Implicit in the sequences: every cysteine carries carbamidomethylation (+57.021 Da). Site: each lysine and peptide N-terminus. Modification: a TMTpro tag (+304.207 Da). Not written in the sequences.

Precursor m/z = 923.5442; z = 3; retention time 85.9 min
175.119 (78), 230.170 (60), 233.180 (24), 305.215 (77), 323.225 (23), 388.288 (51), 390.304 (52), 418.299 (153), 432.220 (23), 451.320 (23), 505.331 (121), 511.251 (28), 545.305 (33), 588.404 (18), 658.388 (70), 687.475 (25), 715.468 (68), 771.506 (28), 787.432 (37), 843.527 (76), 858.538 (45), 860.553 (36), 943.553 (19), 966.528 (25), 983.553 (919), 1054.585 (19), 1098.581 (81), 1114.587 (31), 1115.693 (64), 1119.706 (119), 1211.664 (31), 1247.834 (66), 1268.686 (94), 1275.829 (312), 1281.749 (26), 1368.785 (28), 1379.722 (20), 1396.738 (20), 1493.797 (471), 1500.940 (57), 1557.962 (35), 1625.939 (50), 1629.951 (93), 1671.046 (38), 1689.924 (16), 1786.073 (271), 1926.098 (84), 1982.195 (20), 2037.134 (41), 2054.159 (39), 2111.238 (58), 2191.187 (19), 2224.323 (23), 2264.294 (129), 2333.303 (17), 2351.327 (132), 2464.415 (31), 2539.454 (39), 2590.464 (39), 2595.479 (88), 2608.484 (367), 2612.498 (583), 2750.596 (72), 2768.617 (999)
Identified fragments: 175.119 is y1 | 432.220 is y3 | 545.305 is y4 | 658.388 is y5 | 787.432 is y6 | 983.553 is y8 | 1098.581 is y9 | 1211.664 is y10 | 1268.686 is y11 | 1396.738 is y12 | 1493.797 is y13 | 1926.098 is y14 | 2054.159 is y15 | 2264.294 is y17 | 2351.327 is y18 | 418.299 is b1 | 505.331 is b2 | 715.468 is b4 | 843.527 is b5 | 1275.829 is b6 | 1500.940 is b8 | 1557.962 is b9 | 1671.046 is b10 | 1786.073 is b11 | 1982.195 is b13 | 2111.238 is b14 | 2224.323 is b15 | 966.528 is y8-NH3 | 1379.722 is y12-NH3 | 2037.134 is y15-NH3 | 2333.303 is y18-H2O | 390.304 is a1 | 687.475 is a4 | 1247.834 is a6 | 2768.617 is p | 511.251 is internal PQGLD | 771.506 is internal PIQK | 305.215 is whole tag
Candidates: {"ISPIQKPQGLDPVEILQER": 0.99}
Formula: C112[13C]14H212N28[15N]4O36; Precursor error: +0.5 ppm; Share of listed intensity explained: 71%; Bonds covered: 15 of 18; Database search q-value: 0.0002; Stretches of unproven order: P3-I4, P12-V13, Q17-E18

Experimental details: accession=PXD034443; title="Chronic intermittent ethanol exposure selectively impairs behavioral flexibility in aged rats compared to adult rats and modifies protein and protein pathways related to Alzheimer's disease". The analysed material came from Rattus norvegicus. The digesting enzyme was trypsin. Tandem mass spectra were obtained on Q Exactive HF.